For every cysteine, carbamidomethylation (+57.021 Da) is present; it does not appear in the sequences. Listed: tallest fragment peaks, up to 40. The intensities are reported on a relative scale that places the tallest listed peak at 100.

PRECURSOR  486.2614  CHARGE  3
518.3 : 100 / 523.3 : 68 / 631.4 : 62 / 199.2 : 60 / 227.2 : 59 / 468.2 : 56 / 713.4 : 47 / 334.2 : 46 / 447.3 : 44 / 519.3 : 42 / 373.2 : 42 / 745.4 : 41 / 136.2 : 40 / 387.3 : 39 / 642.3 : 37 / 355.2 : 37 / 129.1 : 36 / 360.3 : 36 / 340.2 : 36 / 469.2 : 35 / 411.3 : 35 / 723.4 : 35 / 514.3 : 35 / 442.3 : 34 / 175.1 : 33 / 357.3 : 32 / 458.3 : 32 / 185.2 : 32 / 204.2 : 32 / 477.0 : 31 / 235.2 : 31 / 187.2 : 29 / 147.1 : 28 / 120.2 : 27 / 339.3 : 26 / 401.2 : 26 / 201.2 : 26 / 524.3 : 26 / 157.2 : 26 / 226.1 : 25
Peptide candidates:
#1 [Delta:H(2)C(2)]-LSIAYGIAQAMHR | 0.90
Calculated monoisotopic mass: 1455.7657 Da | Backbone bonds with an ion: 9 of 12 | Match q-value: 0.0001 | Neutral mass: 1455.762 Da
Identified fragments:
| m/z | ion |
|---|---|
| 136.2 | imm(Y) |
| 175.1 | y(1) |
| 199.2 | a(2) |
| 227.2 | b(2) |
| 340.2 | b(3) |
| 357.3 | y(6)++ |
| 373.2 | b(7)++ or y(10)+++ |
| 411.3 | b(4) |
| 442.3 | y(8)++ |
| 514.3 | y(4) |
| 631.4 | b(6) |
| 642.3 | y(5) |
| 713.4 | y(6) |

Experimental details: The sample: organism: Salmonella enterica serovar Typhimurium; material: cells; medium: M9CA medium with glucose. Cleaved with trypsin. Tandem mass spectra were obtained on Orbitrap Fusion Lumos. Fragments were measured at unit resolution, so match them within 0.5 m/z.